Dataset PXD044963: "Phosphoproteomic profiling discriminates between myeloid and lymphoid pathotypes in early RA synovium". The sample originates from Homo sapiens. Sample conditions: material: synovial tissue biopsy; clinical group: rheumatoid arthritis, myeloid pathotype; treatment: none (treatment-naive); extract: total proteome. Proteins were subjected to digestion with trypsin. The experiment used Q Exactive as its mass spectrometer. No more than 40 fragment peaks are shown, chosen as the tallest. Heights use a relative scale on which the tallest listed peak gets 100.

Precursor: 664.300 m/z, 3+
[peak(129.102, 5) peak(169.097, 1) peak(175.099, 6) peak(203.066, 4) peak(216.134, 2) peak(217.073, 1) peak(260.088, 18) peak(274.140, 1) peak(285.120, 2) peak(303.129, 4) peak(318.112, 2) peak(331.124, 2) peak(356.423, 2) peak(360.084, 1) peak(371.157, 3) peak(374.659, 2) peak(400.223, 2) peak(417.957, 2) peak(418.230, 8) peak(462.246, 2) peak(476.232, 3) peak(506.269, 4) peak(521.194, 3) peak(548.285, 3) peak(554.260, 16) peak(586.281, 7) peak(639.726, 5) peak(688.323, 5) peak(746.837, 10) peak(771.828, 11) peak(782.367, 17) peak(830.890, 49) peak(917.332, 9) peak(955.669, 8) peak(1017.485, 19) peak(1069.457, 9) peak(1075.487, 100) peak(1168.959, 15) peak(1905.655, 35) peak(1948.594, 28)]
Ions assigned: {"y4": 418.23, "y11": 1017.49, "y15 2+": 746.84, "y16 2+": 782.37, "y17 2+": 830.89, "b2": 203.07, "b3": 260.09, "b4": 331.12, "y1-H2O": 129.10, "y2-H2O": 216.13, "y4-H2O": 400.22, "a4": 303.13, "int(PASD)": 371.16}
Candidates:
1. SDGAPASDSK(+58.01)PGSSEAAPSSK: 0.30
2. something unlisted: 0.70